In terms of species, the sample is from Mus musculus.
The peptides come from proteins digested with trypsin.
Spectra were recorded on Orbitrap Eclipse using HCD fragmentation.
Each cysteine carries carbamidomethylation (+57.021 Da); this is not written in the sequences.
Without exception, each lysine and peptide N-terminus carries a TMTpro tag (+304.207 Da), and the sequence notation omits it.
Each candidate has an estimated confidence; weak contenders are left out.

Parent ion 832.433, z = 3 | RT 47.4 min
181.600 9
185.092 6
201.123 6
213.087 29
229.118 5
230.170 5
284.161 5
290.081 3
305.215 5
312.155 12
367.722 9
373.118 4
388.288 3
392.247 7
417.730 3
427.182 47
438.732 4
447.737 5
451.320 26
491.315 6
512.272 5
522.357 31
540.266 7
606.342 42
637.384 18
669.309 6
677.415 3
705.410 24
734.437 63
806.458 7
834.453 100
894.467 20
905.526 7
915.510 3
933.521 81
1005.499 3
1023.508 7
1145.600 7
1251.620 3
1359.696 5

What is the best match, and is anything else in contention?
SVDVEVPDVDLECPDAK (confident, 99%)

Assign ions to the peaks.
{"y1": 451.320, "y2": 522.357, "y3": 637.384, "y4": 734.437, "y4++": 367.722, "y5": 894.467, "y5++": 447.737, "y6": 1023.508, "y8": 1251.620, "b1": 392.247, "b2": 491.315, "b3": 606.342, "b4": 705.410, "b5": 834.453, "b6": 933.521, "b8": 1145.600, "b10": 1359.696, "y5-H2O++": 438.732, "y6-H2O": 1005.499, "b6-H2O": 915.510, "a4": 677.415, "a5": 806.458, "a6": 905.526, "int PD-CO": 185.092, "int VE-CO": 201.123, "int PD": 213.087, "int VE": 229.118, "int EC": 290.081, "int VPD": 312.155, "int CPD": 373.118, "int PDVD": 427.182, "int PDVDL": 540.266, "int PDVDLE": 669.309, "intact tag": 305.215}

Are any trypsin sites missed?
Missed sites: 0.